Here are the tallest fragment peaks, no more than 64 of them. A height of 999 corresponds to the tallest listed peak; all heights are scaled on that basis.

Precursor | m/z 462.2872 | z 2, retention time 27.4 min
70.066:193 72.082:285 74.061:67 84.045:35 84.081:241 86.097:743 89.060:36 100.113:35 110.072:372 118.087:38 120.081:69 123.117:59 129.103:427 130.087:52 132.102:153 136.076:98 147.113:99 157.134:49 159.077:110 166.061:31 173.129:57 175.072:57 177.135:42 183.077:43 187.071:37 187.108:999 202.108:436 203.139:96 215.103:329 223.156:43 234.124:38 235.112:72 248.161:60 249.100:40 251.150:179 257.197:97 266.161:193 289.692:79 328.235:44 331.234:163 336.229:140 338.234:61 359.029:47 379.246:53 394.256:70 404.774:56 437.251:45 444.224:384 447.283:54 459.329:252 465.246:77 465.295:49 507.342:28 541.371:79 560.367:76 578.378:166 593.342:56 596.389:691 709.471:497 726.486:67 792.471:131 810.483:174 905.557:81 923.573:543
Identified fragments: 187.108 a2 | 86.097 immonium L/I | 596.389 y5 | 923.573 prec | 709.471 y6 | 110.072 immonium H | 215.103 b2 | 72.082 immonium V | 459.329 y4 | 84.081 immonium K-NH3 | 266.161 HK internal | 251.150 LH internal | 331.234 y3 | 132.102 y1 | 792.471 b7 | 257.197 KK internal | 203.139 y2 | 465.246 b4 | 394.256 HKK internal | 593.342 b5 | 404.774 y7++ | 379.246 LHK internal | 465.295 HKKA internal | 437.251 a4 | 328.235 KKA internal | 223.156 LH-CO internal | 507.342 LHKK internal
Putative peptide: DVLHKKAL, 99%
Calculated mass: 922.5600 Da | Taxon: Homo sapiens | Residues the ladder does not order: none

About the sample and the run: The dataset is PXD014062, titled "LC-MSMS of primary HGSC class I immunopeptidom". Sample origin: Homo sapiens. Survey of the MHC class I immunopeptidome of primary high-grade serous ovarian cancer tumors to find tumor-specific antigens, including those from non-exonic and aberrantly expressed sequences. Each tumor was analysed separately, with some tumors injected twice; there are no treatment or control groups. The sample: material: ovarian tumor tissue; clinical group: high-grade serous ovarian carcinoma; extract: MHC class I immunoprecipitated peptides (W6/32). Protease digestion: not performed. The spectra were recorded on Q Exactive HF.